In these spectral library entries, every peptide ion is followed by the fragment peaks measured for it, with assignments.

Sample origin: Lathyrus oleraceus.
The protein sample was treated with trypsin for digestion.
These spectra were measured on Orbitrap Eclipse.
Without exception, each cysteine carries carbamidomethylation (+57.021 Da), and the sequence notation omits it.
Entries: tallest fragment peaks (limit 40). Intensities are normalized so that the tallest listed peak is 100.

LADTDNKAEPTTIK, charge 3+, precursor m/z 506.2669
845.365, 5
799.463, 12
774.325, 5
759.421, 20 y7
719.299, 5
702.351, 36 y13++
693.843, 5 y13-NH3++
688.387, 6 y6
666.833, 21 y12++
658.320, 5 y12-NH3++
609.321, 14 y11++
559.343, 18 y5
501.285, 6 y9++
489.281, 88
488.297, 15
472.253, 9
471.271, 6
464.285, 6
442.249, 34
342.213, 14
332.197, 12
288.203, 7
287.175, 7
271.176, 67
260.197, 5 y2
228.171, 5
219.113, 26
199.050, 6
191.118, 13
185.165, 7
185.128, 8 b2
175.119, 100
161.071, 9
158.092, 10
157.133, 20 a2
156.113, 8
147.113, 11 y1
130.086, 8 y1-NH3
129.102, 15 y1-H2O
120.081, 9
Match confidence: 99%

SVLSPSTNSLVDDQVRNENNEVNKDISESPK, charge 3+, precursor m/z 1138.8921
1615.276, 13
1558.735, 39
1558.239, 10 y28++
1515.221, 100 y27++ isotope
1514.723, 44 y27++
1506.214, 20 y27-NH3++
1466.697, 22 y26++ isotope
1466.197, 9 y26++
1423.181, 18 y25++ isotope
1422.684, 7 y25++
1393.146, 6
1372.157, 13 y24++
1315.133, 16 y23++
1271.618, 13 y22++
1215.077, 20 y21++
1165.546, 17 y20++
1116.585, 7 y10
1108.030, 16 y19++
1077.193, 9
1050.518, 14 y18++
1039.496, 35 y28+++ isotope
1039.165, 12 y28+++
1033.490, 11
1017.520, 11 y9
1010.487, 93
1010.152, 37
1004.480, 19
998.476, 8
775.383, 13 y7
660.356, 19 y6
547.272, 13 y5
387.225, 15 b4
369.214, 7 b4-H2O
331.198, 13 y3
300.192, 29 b3
244.166, 15 y2
201.123, 20 int LS
187.108, 36 b2
159.113, 59 a2
157.097, 8 y3-H2O++
Match confidence: 99%

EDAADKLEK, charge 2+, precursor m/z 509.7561
890.459, 10
889.461, 6 y8
872.431, 19 y8-NH3
844.443, 26
843.440, 7
775.410, 42
774.429, 15 y7
773.368, 51
772.367, 22
771.361, 7
718.384, 13
711.410, 19
703.399, 11 y6
701.393, 13
659.326, 17
658.324, 13
632.361, 11 y5
588.311, 12
529.281, 8
501.262, 20
500.754, 55 prec-H2O++
492.257, 7
491.765, 10
477.771, 8
452.256, 8
409.176, 8
387.721, 15 y7++
282.145, 7
244.129, 16
227.065, 8 b2-H2O
226.118, 29
209.092, 12
175.118, 8
171.112, 7
147.112, 45 y1
130.085, 33 y1-NH3
129.102, 100 y1-H2O
102.054, 8 a1
84.080, 48 imm. K-NH3
84.044, 8 imm. E-H2O
Match confidence: 99%

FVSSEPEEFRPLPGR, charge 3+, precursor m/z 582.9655
1180.609, 2 y10-NH3
974.533, 2
904.510, 2
904.316, 2
825.466, 2
800.413, 7 y14++
791.234, 2
750.877, 100 y13++
746.413, 2
745.416, 2
741.874, 4 y13-H2O++
735.344, 3
732.868, 2
726.367, 2
707.361, 11 y12++
694.367, 2
663.844, 3 y11++
647.323, 2
646.355, 2
609.332, 2
599.323, 21 y10++
590.810, 4 y10-NH3++
580.285, 2
578.310, 2
573.809, 2
564.806, 2
555.804, 2
539.332, 4 y5
531.326, 2
486.275, 2 y8++
451.571, 3
421.755, 4 y7++
267.098, 4
247.145, 4 b2
219.150, 20 a2
175.119, 3 y1
147.113, 2
136.076, 4
129.102, 6
120.081, 19 imm. F
Match confidence: 99%

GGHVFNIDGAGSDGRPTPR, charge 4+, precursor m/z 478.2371
1073.514, 11
973.440, 10
954.422, 7
861.455, 12
860.441, 7
781.389, 10 y7-NH3
733.360, 27
732.362, 23
731.366, 7
725.369, 8 b7
666.362, 8 y6-NH3
659.847, 21
612.290, 32 b6
610.309, 29
609.817, 14
601.306, 10
600.799, 9
595.265, 8 b6-NH3
593.287, 57 y12++
584.283, 33 y12-H2O++
535.773, 100 y11++
507.261, 12 y10++
498.244, 13 b5
487.774, 9
471.742, 74 y9++
470.275, 16 y4
430.733, 9
351.177, 16 b4
342.202, 53 y6++
340.681, 18
287.038, 8
252.109, 16 b3
246.181, 32
213.160, 8
201.123, 9
185.165, 47
147.112, 16
130.086, 12
129.102, 40
120.080, 10 imm. F
Match confidence: 99%